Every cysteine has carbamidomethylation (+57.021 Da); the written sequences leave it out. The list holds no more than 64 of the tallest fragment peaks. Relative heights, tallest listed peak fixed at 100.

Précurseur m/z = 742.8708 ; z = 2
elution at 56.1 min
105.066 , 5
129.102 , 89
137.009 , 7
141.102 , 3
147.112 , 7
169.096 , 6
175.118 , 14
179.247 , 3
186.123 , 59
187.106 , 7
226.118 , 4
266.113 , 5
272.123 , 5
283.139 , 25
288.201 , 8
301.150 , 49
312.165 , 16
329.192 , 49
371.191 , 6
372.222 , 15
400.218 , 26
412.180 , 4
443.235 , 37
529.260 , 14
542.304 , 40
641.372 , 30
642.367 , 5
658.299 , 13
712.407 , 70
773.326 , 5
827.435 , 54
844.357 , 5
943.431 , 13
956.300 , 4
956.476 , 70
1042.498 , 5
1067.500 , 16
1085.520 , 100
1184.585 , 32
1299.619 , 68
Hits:
  GKDVEEDAVVNPGR	0.99
Modifications: none; Calculated monoisotopic mass: 1483.7267 Da; Intensity explained: 84%; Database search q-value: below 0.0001; Residues whose order the peaks leave open: G1-K2, P12-G13
Annotation: y1 (175.118) | y3 (329.192) | y4 (443.235) | y5 (542.304) | y6 (641.372) | y7 (712.407) | y8 (827.435) | y9 (956.476) | y10 (1085.520) | y11 (1184.585) | y12 (1299.619) | b2 (186.123) | b3 (301.150) | b4 (400.218) | b5 (529.260) | b6 (658.299) | b7 (773.326) | b8 (844.357) | b9 (943.431) | b10 (1042.498) | y3-17 (312.165) | y10-18 (1067.500) | b2-17 (169.096) | b3-18 (283.139) | a4 (372.222)

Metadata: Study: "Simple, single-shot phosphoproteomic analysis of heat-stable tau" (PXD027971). The study covers Macaca mulatta and Rattus norvegicus. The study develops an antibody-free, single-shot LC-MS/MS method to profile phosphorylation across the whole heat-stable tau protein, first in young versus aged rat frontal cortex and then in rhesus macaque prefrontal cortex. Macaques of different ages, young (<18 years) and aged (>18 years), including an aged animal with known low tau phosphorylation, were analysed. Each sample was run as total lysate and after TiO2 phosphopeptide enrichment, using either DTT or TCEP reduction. Sample conditions: material: dorsolateral prefrontal cortex; time: 19.5 years of age; age group: aged, low tau phosphorylation; extract: heat-stable fraction, total lysate (unenriched). Enzymatic digestion was performed using trypsin. Analysis was carried out on Q Exactive.